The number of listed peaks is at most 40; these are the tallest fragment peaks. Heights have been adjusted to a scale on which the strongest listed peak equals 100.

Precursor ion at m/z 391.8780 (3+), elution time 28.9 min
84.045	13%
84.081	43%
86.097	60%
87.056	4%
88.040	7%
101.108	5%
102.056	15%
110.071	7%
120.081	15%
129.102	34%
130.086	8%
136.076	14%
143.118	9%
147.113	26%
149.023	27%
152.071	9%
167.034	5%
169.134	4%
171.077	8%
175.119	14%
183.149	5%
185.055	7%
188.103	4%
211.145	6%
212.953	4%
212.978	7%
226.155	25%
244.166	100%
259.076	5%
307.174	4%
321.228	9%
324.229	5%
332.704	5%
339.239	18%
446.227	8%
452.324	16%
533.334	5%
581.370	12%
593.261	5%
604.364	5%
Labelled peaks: 147.113 (y1+ +K) | 244.166 (y2+ +P) | 446.227 (y4+ +SD) | 593.261 (y5+ +M(ox)) | 226.155 (b2+ +KP) | 339.239 (b3+ +L) | 452.324 (b4+ +L) | 581.370 (b5+ +E) | 129.102 (y1-H2O+) | 130.086 (y1-NH3+) | 321.228 (b3-H2O+) | 101.108 (a1+) | 183.149 (int. PL-CO) | 211.145 (int. PL) | 324.229 (int. PLL) | 84.045 (imm. E-H2O) | 84.081 (imm. K-NH3) | 86.097 (imm. L/I) | 88.040 (imm. D) | 102.056 (imm. E)
Call: KPLLEM(ox)SDPK, almost certain
PTMs: oxidation on M6 | Molecular formula: C51H88N12O17S | Calculated monoisotopic mass: 1172.6111 Da | Share of listed intensity explained: 72% | Species: Bos taurus

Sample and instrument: Species of origin: Bos taurus. Conditions of this sample: strain: German Holstein; material: kidney cortex and medulla; medium: total mixed ration, 15% crude protein. Protease: trypsin. Instrument of acquisition: Q Exactive HF.